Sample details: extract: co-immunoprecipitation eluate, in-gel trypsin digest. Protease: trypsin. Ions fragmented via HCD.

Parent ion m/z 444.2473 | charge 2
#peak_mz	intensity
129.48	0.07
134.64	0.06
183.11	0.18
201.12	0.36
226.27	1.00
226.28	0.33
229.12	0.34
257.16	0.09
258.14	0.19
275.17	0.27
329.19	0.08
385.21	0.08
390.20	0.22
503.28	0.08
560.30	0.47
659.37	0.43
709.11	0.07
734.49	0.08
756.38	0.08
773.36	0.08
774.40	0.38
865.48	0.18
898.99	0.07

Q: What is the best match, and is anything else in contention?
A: LDVGLDQK - firm, 99%

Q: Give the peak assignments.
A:
201.12 a2
229.12 b2
257.16 y2-H2O
258.14 y2-NH3
275.17 y2
385.21 b4
390.20 y3
503.28 y4
560.30 y5
659.37 y6
756.38 y7-H2O
774.40 y7

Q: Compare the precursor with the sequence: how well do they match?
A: By calculation the m/z is 444.2453, which means an error of +4.6 ppm.

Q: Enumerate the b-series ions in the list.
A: b2 and b4.

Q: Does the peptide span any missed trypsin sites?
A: No missed cleavages.